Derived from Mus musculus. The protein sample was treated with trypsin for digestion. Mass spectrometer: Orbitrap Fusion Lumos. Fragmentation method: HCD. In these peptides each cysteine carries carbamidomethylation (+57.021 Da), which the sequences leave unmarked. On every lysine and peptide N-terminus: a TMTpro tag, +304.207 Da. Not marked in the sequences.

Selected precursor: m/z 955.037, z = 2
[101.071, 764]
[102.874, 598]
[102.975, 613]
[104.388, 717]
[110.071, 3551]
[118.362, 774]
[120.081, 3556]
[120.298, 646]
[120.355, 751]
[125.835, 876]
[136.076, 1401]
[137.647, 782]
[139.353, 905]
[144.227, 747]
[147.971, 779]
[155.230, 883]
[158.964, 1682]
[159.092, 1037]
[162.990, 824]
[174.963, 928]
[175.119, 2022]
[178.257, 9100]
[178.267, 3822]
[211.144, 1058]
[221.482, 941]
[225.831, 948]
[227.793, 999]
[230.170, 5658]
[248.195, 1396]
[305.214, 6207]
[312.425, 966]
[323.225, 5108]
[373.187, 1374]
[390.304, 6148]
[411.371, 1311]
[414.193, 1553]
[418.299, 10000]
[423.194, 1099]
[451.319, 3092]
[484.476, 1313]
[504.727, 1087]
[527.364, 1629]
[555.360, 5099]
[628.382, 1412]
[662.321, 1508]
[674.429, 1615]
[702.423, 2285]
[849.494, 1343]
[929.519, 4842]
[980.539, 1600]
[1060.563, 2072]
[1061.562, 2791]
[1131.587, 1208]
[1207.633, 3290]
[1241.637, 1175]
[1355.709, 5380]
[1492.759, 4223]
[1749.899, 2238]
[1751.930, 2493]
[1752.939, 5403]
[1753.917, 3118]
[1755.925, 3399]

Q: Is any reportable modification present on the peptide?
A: No, there is none to report.

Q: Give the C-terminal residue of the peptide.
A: Arginine, i.e. R.

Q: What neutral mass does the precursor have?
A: 1908.059 Da, obtained as 2 × (m/z − 1.00728).

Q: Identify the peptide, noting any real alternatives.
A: LHFFMPGFAPLTAR
Posterior probability: 90%

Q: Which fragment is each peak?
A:
| m/z | ion |
|---|---|
| 418.30 | b(1) |
| 305.21 | intact tag |
| 390.30 | a(1) |
| 555.36 | b(2) |
| 929.52 | y(9) |
| 120.08 | immonium F |
| 110.07 | immonium H |
| 1207.63 | y(11) |
| 702.42 | b(3) |
| 1060.56 | y(10) |
| 175.12 | y(1) |
| 527.36 | a(2) |
| 674.43 | a(3) |
| 980.54 | b(5) |
| 628.38 | y(6) |
| 373.19 | int. PGFA |
| 849.49 | b(4) |

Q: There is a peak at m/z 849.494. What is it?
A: The signal at m/z 849.494 corresponds to b(4), namely the first 4 residues (LHFF), charge 1+.

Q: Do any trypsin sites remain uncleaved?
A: No missed cleavages.

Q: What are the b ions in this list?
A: b1, b2, b3, b4 and b5.